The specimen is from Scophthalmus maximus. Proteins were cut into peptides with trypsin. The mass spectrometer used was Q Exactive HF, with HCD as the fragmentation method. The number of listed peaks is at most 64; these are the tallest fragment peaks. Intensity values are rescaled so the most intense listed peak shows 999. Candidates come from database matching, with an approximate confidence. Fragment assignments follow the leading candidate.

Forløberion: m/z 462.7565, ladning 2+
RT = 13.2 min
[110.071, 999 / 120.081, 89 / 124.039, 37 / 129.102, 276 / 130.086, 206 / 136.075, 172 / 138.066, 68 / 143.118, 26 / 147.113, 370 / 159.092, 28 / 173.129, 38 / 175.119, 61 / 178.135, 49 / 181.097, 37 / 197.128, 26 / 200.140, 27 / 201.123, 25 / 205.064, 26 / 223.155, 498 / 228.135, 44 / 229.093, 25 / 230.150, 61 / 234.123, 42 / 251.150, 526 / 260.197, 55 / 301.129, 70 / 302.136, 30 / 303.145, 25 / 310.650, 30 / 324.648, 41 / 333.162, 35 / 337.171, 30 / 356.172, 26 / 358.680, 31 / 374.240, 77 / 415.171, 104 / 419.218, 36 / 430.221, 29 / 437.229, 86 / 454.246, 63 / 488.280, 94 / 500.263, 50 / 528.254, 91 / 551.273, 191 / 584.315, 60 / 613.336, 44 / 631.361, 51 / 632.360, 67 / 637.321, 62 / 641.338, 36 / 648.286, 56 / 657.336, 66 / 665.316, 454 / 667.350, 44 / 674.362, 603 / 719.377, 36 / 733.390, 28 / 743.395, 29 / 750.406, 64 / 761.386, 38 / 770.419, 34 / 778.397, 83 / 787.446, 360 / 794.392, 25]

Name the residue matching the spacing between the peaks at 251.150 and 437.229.
Here the gap is 186.079, a match for tryptophan (W) with its residue mass of 186.079.

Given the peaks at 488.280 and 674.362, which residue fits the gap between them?
The gap amounts to 186.082; the matching residue is tryptophan (W) at residue mass 186.079.

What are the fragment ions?
  110.071 imm. H
  674.362 y5
  251.150 b2
  223.155 a2
  665.316 b5
  147.113 y1
  787.446 y6
  129.102 y1-H2O
  130.086 y1-NH3
  551.273 b4
  415.171 internal WNN
  488.280 y4
  528.254 internal LWNN
  437.229 b3
  778.397 b6
  374.240 y3
  301.129 internal WN
  657.336 y5-NH3
  750.406 a6
  454.246 p-NH3(2+)
  637.321 a5
  648.286 b5-NH3
  260.197 y2
  228.135 internal NI
  324.648 b5-NH3(2+)
  419.218 b3-H2O
  333.162 b5(2+)
  770.419 y6-NH3
  159.092 imm. W
  200.140 internal NI-CO
  229.093 internal NN

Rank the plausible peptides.
1. HLWNNIK [almost certain, 99%]

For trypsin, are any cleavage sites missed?
No missed cleavages.

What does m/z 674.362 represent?
For m/z 674.362, the assignment is y5: the last 5 residues (WNNIK), charge 1+.

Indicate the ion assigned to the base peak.
m/z 110.071, ion imm. H, the immonium ion of histidine.

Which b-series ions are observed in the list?
b2, b3, b4, b5 and b6.